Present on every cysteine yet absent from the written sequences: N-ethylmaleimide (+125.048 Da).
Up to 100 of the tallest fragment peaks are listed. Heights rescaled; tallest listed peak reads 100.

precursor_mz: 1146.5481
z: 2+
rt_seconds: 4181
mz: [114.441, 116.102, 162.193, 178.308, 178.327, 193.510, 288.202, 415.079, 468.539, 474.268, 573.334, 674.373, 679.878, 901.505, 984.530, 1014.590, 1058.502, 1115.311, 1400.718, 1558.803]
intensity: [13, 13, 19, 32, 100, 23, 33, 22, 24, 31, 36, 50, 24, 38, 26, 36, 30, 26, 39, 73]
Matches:
1. SASGESSQSAEEQLQVTVADLR (90%)
Elemental formula: C92H154N28O40
Explained intensity: 53%
Bonds covered: 8 of 21
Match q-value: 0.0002
Assigned peaks: 288.202 = y2 | 474.268 = y4 | 573.334 = y5 | 674.373 = y6 | 901.505 = y8 | 1014.590 = y9 | 1058.502 = y20-H2O++ | 1400.718 = y12 | 1558.803 = y14

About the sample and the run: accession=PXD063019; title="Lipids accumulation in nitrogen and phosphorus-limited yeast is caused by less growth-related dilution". Organisms in this study: Yarrowia lipolytica and Rhodotorula toruloides. Sample conditions: strain: IFO0880; material: cells; method: label-free data-dependent acquisition, Orbitrap Fusion Lumos. Cleavage enzyme: trypsin. Method used for fragmentation: HCD.